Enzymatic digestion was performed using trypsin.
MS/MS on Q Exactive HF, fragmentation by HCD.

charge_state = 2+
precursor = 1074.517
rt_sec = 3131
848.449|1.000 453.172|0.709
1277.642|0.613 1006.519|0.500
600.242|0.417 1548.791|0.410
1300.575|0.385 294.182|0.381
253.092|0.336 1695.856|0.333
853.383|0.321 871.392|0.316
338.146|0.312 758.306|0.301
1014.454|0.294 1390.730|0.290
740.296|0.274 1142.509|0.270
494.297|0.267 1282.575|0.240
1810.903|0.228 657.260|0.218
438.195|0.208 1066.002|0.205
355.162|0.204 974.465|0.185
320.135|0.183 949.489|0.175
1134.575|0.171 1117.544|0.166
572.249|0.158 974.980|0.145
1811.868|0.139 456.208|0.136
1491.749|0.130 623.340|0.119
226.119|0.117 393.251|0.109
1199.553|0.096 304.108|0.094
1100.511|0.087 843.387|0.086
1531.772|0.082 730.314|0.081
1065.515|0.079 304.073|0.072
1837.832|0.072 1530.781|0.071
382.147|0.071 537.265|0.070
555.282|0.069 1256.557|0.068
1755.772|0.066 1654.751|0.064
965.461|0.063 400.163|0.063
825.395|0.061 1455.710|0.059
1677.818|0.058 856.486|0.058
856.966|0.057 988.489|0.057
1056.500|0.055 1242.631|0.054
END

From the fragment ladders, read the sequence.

The neutral mass calculated from the precursor m/z 1074.517 and charge 2+ is 2147.019 Da.

Start at 19.018 (water plus a proton) and follow the y series from the C-terminus:
y2 294.182: +275.164 = possibly F + K
y3 393.251: +99.069 = V
y4 494.297: +101.046 = T
y5 623.340: +129.043 = E
y7 848.449: +225.109 = possibly P + Q
y8 949.489: +101.040 = T
y9 1006.519: +57.030 = G
y10 1134.575: +128.056 = Q
y11 1277.642: +143.067 = E(+14.02)
y12 1390.730: +113.088 = L/I
y14 1548.791: +158.061 = possibly A + S, or G + T
y15 1695.856: +147.065 = F
MH+ exceeds the last y ion by 452.17, corresponding to a stretch that the mass alone does not identify

b series, read from the N-terminus, beginning at a proton (1.007):
b 338.146: +337.139 = a stretch that the mass alone does not identify
b 453.172: +115.026 = D
b 600.242: +147.070 = F
b 657.260: +57.018 = G
b 758.306: +101.046 = T
b 871.392: +113.086 = L/I
b 1014.454: +143.062 = E(+14.02)
b 1142.509: +128.055 = Q
b 1300.575: +158.066 = possibly A + S, or G + T
b 1755.772: +455.197 = a stretch that the mass alone does not identify
What remains between the final b ion and the whole peptide (MH+, less water)? 374.24 = a stretch that the mass alone does not identify

What the steps support is {337.139}DFGTLE[+14.0157]QGT{225.109}ETV{275.164}; they leave the rest open. Read L as L or I.

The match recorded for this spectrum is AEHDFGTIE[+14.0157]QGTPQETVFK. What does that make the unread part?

- AEH: calculated 337.139, observed 337.139
- PQ: calculated 225.111, observed 225.109
- FK: calculated 275.163, observed 275.164
Total: 2147.017 Da calculated, 2147.019 Da from the precursor.

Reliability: strong
What each peak is:
294.182	y2
393.251	y3
494.297	y4
623.340	y5
848.449	y7
949.489	y8
1006.519	y9
1134.575	y10
1277.642	y11
1390.730	y12
1491.749	y13
1548.791	y14
1695.856	y15
1810.903	y16
974.465	y17(2+)
338.146	b3
453.172	b4
600.242	b5
657.260	b6
758.306	b7
871.392	b8
1014.454	b9
1142.509	b10
1300.575	b12
1654.751	b15
1755.772	b16
1117.544	y10-NH3
1530.781	y14-H2O
1531.772	y14-NH3
965.461	y17-H2O(2+)
320.135	b3-H2O
740.296	b7-H2O
853.383	b8-H2O
1282.575	b12-H2O
1837.832	b17-NH3
572.249	a5
730.314	a7
1065.515	p-H2O(2+)
1066.002	p-NH3(2+)
226.119	internal PQ
253.092	internal HD
355.162	internal PQE
400.163	internal HDF
456.208	internal TPQE